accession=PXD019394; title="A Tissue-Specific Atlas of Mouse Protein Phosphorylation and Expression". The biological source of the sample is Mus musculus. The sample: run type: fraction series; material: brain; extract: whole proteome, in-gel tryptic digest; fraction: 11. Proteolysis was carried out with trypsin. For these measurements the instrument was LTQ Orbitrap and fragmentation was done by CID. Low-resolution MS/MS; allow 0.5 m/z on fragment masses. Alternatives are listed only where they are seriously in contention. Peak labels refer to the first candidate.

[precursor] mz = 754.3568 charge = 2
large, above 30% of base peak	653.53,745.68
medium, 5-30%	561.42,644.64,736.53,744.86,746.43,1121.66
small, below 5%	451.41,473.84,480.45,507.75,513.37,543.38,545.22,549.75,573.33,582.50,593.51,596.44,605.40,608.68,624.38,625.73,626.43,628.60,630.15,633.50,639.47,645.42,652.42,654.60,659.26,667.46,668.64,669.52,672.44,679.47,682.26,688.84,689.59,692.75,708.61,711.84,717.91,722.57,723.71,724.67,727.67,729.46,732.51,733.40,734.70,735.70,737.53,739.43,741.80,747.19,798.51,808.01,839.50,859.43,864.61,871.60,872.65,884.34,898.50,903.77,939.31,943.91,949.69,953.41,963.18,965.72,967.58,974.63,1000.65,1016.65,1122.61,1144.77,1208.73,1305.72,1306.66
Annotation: 561.42 = y10++, 644.64 = y12-H2O++, 653.53 = y12++, 745.68 = precursor-H2O++, 839.50 = y7, 1121.66 = y10, 1122.61 = y10 13C, 1208.73 = y11
Assignment: MAPSPANGAEMLYR
Assignment confidence: 99%
Alternative assignments: none close
Mods: none
Molecular formula: C64H102N18O20S2
Calculated mass: 1506.6959 Da
Backbone bonds with an ion: 4 of 13
Protein match: Receptor expression-enhancing protein 5 (Reep5, Q60870)
Location: 121-134
Protein's organism: Mus musculus
Precursor neutral mass: 1506.699 Da
Peptide ends: one end was not made by the enzyme
Order not shown by the fragments: M1-A2, P5-N7, G8-R14